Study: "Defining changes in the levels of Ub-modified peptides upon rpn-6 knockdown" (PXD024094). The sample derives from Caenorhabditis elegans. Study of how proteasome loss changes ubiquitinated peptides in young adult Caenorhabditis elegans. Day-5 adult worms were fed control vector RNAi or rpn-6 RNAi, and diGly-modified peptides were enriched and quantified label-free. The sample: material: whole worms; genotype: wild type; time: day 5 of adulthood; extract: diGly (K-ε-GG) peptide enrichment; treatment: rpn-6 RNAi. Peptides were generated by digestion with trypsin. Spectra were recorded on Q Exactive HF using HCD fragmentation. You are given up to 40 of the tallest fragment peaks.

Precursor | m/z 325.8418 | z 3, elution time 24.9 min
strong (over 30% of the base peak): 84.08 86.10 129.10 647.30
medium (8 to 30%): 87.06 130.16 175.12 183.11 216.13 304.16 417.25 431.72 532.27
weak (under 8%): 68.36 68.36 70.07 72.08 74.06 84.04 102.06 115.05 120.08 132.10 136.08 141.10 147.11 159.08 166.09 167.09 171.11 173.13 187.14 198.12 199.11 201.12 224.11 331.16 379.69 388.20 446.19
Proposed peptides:
  LSKDDIER	99%
PTMs: none; Molecular formula: C40H70N12O16; Theoretical neutral mass: 974.5033 Da; Error: +0.3 ppm; Intensity explained: 67%; Cleavages seen: 7 of 7; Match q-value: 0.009; Protein's organism: Caenorhabditis elegans; Observed mass: 974.504 Da; Stretches of unproven order: none
Peak annotations: 84.04: imm(E-H2O); 84.08: imm(K-NH3); 86.10: imm(L/I); 102.06: imm(E); 173.13: a2+; 175.12: y1+; 183.11: b2-H2O+; 198.12: int(SK-H2O); 201.12: b2+; 216.13: int(SK); 304.16: y2+; 331.16: int(SKD); 379.69: y6-NH3++; 388.20: y6++; 417.25: y3+; 431.72: y7++; 446.19: int(SKDD); 532.27: y4+; 647.30: y5+